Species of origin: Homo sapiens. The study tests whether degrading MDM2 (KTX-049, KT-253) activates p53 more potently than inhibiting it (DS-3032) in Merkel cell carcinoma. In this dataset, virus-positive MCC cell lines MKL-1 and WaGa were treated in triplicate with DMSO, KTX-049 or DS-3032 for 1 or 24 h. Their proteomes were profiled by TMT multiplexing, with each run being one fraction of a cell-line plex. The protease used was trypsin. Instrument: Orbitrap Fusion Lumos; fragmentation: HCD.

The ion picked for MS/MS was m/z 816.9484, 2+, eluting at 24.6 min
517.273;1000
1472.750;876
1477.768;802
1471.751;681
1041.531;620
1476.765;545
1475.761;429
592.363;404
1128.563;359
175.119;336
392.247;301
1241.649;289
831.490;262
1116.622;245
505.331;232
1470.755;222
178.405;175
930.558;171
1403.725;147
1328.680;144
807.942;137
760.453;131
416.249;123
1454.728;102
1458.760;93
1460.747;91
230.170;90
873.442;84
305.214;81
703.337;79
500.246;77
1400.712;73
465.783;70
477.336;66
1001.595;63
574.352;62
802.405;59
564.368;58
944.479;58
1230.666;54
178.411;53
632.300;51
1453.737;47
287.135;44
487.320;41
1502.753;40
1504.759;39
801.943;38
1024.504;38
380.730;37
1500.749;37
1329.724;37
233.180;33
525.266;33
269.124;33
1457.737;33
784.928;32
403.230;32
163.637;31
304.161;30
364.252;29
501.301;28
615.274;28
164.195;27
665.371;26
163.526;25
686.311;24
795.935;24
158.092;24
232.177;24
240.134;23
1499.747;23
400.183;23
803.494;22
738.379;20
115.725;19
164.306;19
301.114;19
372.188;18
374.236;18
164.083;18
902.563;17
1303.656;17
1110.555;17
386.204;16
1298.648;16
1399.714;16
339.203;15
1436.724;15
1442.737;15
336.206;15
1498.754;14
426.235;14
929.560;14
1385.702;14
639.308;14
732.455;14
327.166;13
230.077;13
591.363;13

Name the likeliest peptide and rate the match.
[TMTpro]-SLSPAAVADNVER
Conf.: near certain, 99%

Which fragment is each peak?
158.092 -> y1-NH3, 175.119 -> y1, 230.077 -> DN internal, 240.134 -> PAA internal, 287.135 -> y2-NH3, 301.114 -> ADN internal, 304.161 -> y2, 305.214 -> whole tag, 327.166 -> SPAA internal, 339.203 -> PAAV internal, 364.252 -> a1, 386.204 -> y3-NH3, 392.247 -> b1, 400.183 -> VADN internal, 403.230 -> y3, 477.336 -> a2, 487.320 -> b2-H2O, 500.246 -> y4-NH3, 505.331 -> b2, 517.273 -> y4, 525.266 -> PAAVAD internal, 564.368 -> a3, 574.352 -> b3-H2O, 592.363 -> b3, 615.274 -> y5-NH3, 632.300 -> y5, 686.311 -> y6-NH3, 703.337 -> y6, 732.455 -> a5, 760.453 -> b5, 802.405 -> y7, 803.494 -> a6, 807.942 -> prec-H2O 2+, 831.490 -> b6, 873.442 -> y8, 902.563 -> a7, 930.558 -> b7, 944.479 -> y9, 1001.595 -> b8, 1024.504 -> y10-NH3, 1041.531 -> y10, 1110.555 -> y11-H2O, 1116.622 -> b9, 1128.563 -> y11, 1230.666 -> b10, 1241.649 -> y12, 1329.724 -> b11

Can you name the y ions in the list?
y1, y2, y3, y4, y5, y6, y7, y8, y9, y10, y11 and y12.

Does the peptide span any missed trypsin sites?
None present.